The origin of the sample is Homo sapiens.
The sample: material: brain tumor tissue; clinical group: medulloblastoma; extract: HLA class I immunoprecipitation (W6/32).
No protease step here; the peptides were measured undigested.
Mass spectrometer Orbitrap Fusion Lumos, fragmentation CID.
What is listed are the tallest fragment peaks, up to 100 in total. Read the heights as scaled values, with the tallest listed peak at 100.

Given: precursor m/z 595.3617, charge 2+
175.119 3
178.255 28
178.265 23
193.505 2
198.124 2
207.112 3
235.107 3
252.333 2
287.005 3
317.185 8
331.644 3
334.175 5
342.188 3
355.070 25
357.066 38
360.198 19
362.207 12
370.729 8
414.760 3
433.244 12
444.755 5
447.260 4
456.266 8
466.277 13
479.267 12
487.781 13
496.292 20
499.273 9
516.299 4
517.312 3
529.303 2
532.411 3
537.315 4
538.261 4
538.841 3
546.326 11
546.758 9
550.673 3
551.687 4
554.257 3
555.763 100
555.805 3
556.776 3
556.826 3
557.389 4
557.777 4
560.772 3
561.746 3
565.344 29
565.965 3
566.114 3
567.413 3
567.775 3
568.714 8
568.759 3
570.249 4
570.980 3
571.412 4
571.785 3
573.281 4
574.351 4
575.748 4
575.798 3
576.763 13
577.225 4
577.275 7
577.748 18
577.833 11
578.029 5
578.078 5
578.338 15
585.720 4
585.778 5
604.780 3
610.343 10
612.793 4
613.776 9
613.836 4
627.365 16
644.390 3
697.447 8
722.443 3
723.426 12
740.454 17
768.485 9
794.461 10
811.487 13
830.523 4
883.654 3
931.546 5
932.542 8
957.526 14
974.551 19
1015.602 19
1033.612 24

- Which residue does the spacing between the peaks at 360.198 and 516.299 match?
  Peak-to-peak difference 156.101; matches arginine (R), residue mass 156.101.

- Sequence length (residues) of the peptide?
  10 amino acid residues.

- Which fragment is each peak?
  175.12 y1
334.18 int(VYA)
342.19 y3-H2O
360.20 y3
362.21 b3
370.73 y6-NH3^2+
414.76 y7^2+
433.24 b4
447.26 int(VYAL)
487.78 y8-NH3^2+
496.29 y8^2+
499.27 y4-NH3
516.30 y4
537.32 y9-NH3^2+
546.33 b5
627.37 y5-NH3
644.39 y5
740.45 y6-NH3
811.49 y7-NH3
830.52 b7
974.55 y8-NH3
1015.60 b9

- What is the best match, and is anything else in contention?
  VVYALKRQGR, 99%

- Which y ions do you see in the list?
  y1, y3, y4, y5, y7 and y8.

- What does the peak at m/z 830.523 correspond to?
  mz=830.523; ion=b7; description=the first 7 residues (VVYALKR), charge 1+

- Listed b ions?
  b3, b4, b5, b7 and b9.